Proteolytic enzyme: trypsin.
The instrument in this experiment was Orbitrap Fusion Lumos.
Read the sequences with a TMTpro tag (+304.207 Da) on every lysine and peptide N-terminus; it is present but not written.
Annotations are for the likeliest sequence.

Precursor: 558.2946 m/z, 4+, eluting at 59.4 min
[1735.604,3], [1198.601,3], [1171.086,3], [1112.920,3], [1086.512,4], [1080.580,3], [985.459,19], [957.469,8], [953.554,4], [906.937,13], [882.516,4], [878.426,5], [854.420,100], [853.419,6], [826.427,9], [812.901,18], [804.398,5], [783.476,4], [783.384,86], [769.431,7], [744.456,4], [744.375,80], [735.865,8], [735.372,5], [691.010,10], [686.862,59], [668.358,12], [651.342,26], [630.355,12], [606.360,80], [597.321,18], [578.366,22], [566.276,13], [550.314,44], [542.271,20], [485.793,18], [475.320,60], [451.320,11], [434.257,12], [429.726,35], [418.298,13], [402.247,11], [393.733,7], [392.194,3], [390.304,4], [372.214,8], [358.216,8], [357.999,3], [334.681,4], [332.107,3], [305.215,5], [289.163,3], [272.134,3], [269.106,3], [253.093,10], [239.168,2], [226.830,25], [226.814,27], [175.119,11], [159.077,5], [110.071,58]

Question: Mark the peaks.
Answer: 175.119 [y1] | 289.163 [y2] | 402.247 [y3] | 630.355 [y5] | 393.733 [y6++] | 485.793 [y8++] | 550.314 [y9++] | 651.342 [y11++] | 686.862 [y12++] | 744.375 [y13++] | 812.901 [y14++] | 542.271 [y14+++] | 878.426 [y15++] | 906.937 [y16++] | 418.298 [b1] | 475.320 [b2] | 606.360 [b3] | 372.214 [b4++] | 429.726 [b5++] | 566.276 [b8++] | 272.134 [y2-NH3] | 769.431 [y6-NH3] | 882.516 [y7-NH3] | 953.554 [y8-NH3] | 735.372 [y13-H2O++] | 735.865 [y13-NH3++] | 804.398 [y14-NH3++] | 390.304 [a1] | 578.366 [a3] | 159.077 [AS internal] | 253.093 [HD internal] | 269.106 [MH internal] | 332.107 [SDE internal] | 110.071 [H immonium] | 305.215 [tag ion]

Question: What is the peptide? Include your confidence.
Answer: {"LGMHDASDEALRVELNR": "99%"}

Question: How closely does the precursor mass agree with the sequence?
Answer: The theoretical value, m/z 558.2947, yields a relative error of -0.2 ppm.

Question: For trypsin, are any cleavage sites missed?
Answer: The peptide has 1, after R12.

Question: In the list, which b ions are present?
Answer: b1, b2, b3, b4, b5 and b8.